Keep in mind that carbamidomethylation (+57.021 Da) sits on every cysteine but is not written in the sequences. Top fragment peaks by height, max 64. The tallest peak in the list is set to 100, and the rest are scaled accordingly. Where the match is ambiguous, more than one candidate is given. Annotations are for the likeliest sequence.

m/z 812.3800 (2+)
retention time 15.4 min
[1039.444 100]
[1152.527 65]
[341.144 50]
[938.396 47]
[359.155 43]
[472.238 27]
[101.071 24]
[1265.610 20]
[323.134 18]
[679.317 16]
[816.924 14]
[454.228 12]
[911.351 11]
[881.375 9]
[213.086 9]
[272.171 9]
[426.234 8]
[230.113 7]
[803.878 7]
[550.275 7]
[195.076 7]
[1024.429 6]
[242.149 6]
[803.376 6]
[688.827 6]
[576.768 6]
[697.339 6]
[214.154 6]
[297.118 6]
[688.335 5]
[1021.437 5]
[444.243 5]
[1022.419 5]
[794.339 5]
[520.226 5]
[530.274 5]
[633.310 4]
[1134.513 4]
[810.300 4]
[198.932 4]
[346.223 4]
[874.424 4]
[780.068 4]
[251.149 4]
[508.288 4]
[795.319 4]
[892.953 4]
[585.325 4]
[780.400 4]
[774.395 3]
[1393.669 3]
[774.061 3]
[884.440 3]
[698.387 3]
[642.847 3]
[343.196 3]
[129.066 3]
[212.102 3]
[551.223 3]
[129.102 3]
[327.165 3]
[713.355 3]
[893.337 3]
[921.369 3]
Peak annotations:
- 550.275: y4
- 679.317: y5 +E
- 794.339: y6 +D
- 881.375: y7 +S
- 938.396: y8 +G
- 1039.444: y9 +T
- 520.226: y9²⁺
- 1152.527: y10 +I
- 576.768: y10²⁺
- 1265.610: y11 +I
- 633.310: y11²⁺
- 1393.669: y12 +Q
- 697.339: y12²⁺
- 359.155: b3 +ETQ
- 472.238: b4 +I
- 585.325: b5 +I
- 129.102: y1-H2O
- 921.369: y8-NH3
- 1021.437: y9-H2O
- 1022.419: y9-NH3
- 1134.513: y10-H2O
- 688.335: y12-H2O²⁺
- 688.827: y12-NH3²⁺
- 213.086: b2-H2O
- 341.144: b3-H2O
- 454.228: b4-H2O
- 444.243: a4
- 803.376: precursor-H2O²⁺
- 212.102: int TQ-H2O
- 214.154: int QI-CO
- 230.113: int TQ
- 242.149: int QI
- 343.196: int TQI
- 101.071: Q immonium
- 803.878: precursor-H2O²⁺ 13C
First choice: ETQIITGSDESCRK
Conf.: confident
Not ruled out: -
Error: -7.1 ppm; Intensity explained: 78%; Protein: Claspin (CLSPN, Q9HAW4); Observed mass: 1622.745 Da

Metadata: This sample is of Homo sapiens origin. Sample details: strain: HEK293; material: cells; extract: total proteome; method: SILAC labelling; fraction: 07. The digest was prepared with trypsin. The data were collected using HCD fragmentation.